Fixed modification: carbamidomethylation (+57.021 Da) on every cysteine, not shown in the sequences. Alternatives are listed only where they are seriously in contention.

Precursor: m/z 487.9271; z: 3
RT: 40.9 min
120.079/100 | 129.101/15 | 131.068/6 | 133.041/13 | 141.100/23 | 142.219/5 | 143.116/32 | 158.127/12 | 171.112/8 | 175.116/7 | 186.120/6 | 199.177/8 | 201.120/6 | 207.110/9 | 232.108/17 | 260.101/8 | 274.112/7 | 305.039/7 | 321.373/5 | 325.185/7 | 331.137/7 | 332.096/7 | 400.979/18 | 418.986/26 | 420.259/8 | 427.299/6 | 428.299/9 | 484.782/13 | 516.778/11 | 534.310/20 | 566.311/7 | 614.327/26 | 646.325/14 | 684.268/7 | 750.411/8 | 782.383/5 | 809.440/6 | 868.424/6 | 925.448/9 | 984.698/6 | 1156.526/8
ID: AVCVEAGM(+15.99)LALRR
Match confidence: highly likely, 90%
Next best: none close
Modifications: oxidation on M8; Elemental formula: C60H108N20O18S2; Theoretical neutral mass: 1460.7592 Da; Mass error: +0.2 ppm; Intensity explained: 30%; Bonds covered: 4 of 12
Fragment ions: 143.12 -> a2, 614.33 -> y11-64^2+, 534.31 -> y10-64^2+, 646.33 -> y11^2+, 133.04 -> imm. C(cam), 484.78 -> y9-64^2+, 516.78 -> y9^2+, 171.11 -> b2, 566.31 -> y10^2+, 331.14 -> b3, 175.12 -> y1

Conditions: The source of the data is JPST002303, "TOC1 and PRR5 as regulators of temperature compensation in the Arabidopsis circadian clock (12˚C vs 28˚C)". The biological source of the sample is Arabidopsis thaliana. The digestion used trypsin. The spectra come from Orbitrap Exploris 480, and fragmentation was by HCD.